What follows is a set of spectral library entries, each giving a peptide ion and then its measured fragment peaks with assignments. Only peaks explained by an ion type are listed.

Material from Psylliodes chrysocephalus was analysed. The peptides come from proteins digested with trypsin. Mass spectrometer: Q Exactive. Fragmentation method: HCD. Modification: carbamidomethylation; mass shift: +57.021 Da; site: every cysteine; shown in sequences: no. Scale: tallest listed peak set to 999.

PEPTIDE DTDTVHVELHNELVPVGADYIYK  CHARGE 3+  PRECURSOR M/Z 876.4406
217.082	46	b2
310.176	113	y2
357.177	50	int. NEL
415.145	64	b4-H2O
433.156	78	b4
440.215	102	int. YIY
513.269	181	y9²⁺
574.274	83	b10²⁺
586.329	81	y4
603.280	89	int. PVGADY
631.295	175	b11²⁺
669.282	78	b6
686.810	54	b12-H2O²⁺
695.815	898	b12²⁺
743.349	66	b13-H2O²⁺
743.846	69	b13-NH3²⁺
752.357	642	b13²⁺
768.350	57	b7
793.383	51	b14-NH3²⁺
801.892	238	b14²⁺
829.411	165	y7
897.392	71	b8
928.483	77	y8
1007.522	37	y9-H2O
1010.480	82	b9
1021.495	39	b19²⁺
1025.530	999	y9
1048.547	58	y18²⁺
1124.598	131	y10
1147.538	64	b10
1237.677	60	y11
1503.699	50	b13
1602.775	124	b14
Estimated confidence: 0.99

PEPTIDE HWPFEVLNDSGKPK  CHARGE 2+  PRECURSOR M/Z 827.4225
129.102	73	y1-H2O
147.112	11	y1
159.092	75	Imm-W
186.124	22	int. GK
226.154	25	y2-H2O
244.166	119	y2
296.150	646	a2
306.134	26	b2-H2O
324.145	999	b2
374.170	21	int. PFE
473.240	30	int. PFEV
516.315	62	y5
586.320	12	int. PFEVL
631.339	20	y6
665.858	37	y12²⁺
745.384	29	y7
750.384	12	y13-NH3²⁺
758.893	113	y13²⁺
858.464	25	y8
957.530	29	y9
1086.566	20	y10
1138.524	12	b9
1233.640	26	y11
1282.601	13	b11
1312.687	22	y12-H2O
1313.673	30	y12-NH3
1330.699	718	y12
1410.680	27	b12
1516.764	10	y13
Estimated confidence: 0.99

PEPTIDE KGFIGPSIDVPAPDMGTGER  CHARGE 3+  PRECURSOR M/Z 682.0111
169.097	249	b2-NH3
173.128	64	int. SI-CO
175.119	94	y1
201.123	119	int. SI
213.088	167	int. PD
229.119	130	int. ID
422.687	83	y8-H2O²⁺
431.689	860	y8²⁺
446.276	179	b4
458.252	71	b9²⁺
467.208	59	y9²⁺
503.300	74	b5
515.735	244	y10²⁺
519.253	183	y5
650.292	416	y6
687.383	129	b7
765.318	200	y7
800.467	90	b8
862.372	999	y8
915.493	829	b9
933.406	215	y9
986.568	98	a10
996.545	57	b10-H2O
1014.562	603	b10
1030.462	876	y10
1182.645	129	b12
Estimated confidence: 0.99